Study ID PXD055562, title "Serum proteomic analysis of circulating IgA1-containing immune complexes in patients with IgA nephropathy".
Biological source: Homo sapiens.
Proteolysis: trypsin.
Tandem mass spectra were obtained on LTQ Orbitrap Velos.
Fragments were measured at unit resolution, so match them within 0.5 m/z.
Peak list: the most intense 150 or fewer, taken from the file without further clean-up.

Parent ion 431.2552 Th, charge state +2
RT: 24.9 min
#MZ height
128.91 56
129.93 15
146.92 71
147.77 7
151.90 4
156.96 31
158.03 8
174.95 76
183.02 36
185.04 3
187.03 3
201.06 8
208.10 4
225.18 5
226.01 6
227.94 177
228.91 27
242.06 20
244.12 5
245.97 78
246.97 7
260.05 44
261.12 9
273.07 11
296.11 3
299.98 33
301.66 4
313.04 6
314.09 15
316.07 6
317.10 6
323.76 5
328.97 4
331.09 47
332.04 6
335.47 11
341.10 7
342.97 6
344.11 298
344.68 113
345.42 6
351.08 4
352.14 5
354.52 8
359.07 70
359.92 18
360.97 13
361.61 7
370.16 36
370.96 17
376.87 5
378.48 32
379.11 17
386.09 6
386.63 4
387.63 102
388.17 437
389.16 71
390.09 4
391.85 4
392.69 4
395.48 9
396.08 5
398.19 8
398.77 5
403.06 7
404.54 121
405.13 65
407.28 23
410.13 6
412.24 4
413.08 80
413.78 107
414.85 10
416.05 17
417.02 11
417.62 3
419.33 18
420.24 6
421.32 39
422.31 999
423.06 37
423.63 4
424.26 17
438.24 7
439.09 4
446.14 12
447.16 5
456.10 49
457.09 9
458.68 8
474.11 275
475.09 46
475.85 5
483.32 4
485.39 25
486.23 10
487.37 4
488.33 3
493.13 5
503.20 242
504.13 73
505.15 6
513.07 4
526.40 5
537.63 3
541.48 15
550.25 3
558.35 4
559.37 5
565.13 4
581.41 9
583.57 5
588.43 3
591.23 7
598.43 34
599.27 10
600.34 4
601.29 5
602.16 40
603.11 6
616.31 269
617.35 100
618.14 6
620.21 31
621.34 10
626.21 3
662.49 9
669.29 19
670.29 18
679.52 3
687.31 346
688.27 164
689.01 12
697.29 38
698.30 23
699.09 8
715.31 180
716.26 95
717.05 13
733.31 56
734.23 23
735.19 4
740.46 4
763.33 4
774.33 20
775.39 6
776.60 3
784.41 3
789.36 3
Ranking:
1) SSALDKLK (0.99)
Modified residues: none
Chemical formula: C37H68N10O13
Calculated monoisotopic mass: 860.4967 Da
Error: -1.0 ppm
Intensity explained: 73%
Protein match: Apolipoprotein C-I (APOC1, P02654)
Taxon: Homo sapiens
Precursor neutral mass: 860.496 Da
Fragment annotation: y2 (260.05), y3 (388.17), y4 (503.20), y5 (616.31), y6 (687.31), y6++ (344.11), y7 (774.33), y7++ (387.63), b2 (174.95), b3 (245.97), b4 (359.07), b5 (474.11), b6 (602.16), b7 (715.31), y1-H2O (128.91), y2-H2O (242.06), y3-H2O (370.16), b2-H2O (156.96), b3-H2O (227.94), b5-H2O (456.10), b7-H2O (697.29), a4 (331.09), parent-H2O++ (422.31), b4 iso1 (359.92), y3 iso1 (389.16), b5-H2O iso1 (457.09), b5 iso1 (475.09), y4 iso1 (504.13), b6 iso1 (603.11), y5 iso1 (617.35), y6 iso1 (688.27), b7 iso1 (716.26), y7 iso1 (775.39)